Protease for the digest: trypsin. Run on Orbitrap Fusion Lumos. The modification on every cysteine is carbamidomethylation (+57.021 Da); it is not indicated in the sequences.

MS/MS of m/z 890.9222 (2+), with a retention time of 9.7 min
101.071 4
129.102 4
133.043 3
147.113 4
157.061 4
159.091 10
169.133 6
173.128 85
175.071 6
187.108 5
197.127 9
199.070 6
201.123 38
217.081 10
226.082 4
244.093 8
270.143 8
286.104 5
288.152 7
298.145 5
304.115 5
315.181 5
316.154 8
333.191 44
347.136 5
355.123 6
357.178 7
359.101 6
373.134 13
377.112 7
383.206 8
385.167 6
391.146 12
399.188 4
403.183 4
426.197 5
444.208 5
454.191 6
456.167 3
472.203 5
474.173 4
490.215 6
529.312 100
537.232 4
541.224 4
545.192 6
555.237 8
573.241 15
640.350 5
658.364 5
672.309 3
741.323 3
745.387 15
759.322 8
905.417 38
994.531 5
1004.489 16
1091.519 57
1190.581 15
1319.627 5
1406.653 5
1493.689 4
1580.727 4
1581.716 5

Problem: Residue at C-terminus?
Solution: Lysine [K].

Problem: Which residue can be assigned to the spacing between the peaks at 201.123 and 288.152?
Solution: gap=87.029; residue=serine (S); residue mass=87.032

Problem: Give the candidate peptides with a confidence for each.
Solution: TVSSSEVSVCSEPVWK (prob. 99%)

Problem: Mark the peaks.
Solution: y1-H2O (129.102) | C(cam) immonium (133.043) | y1 (147.113) | SS-H2O internal (157.061) | W immonium (159.091) | PV-CO internal (169.133) | a2 (173.128) | SS internal (175.071) | VS internal (187.108) | PV internal (197.127) | SE-H2O internal (199.070) | b2 (201.123) | SE internal (217.081) | b3-H2O (270.143) | SSE-H2O internal (286.104) | b3 (288.152) | SSE internal (304.115) | y2-H2O (315.181) | y2 (333.191) | SVC internal (347.136) | b4-H2O (357.178) | CSE-H2O internal (359.101) | CSE internal (377.112) | PVW internal (383.206) | SSSE internal (391.146) | SSEV internal (403.183) | b5-H2O (444.208) | y4 (529.312) | y5-H2O (640.350) | y6 (745.387) | y7 (905.417) | y8 (1004.489) | y9 (1091.519) | y10 (1190.581) | y11 (1319.627) | y12 (1406.653) | y13 (1493.689) | y14 (1580.727)

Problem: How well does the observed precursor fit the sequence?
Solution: The error is -2.8 ppm, given a calculated m/z of 890.9247.

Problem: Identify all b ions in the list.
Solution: b2 and b3.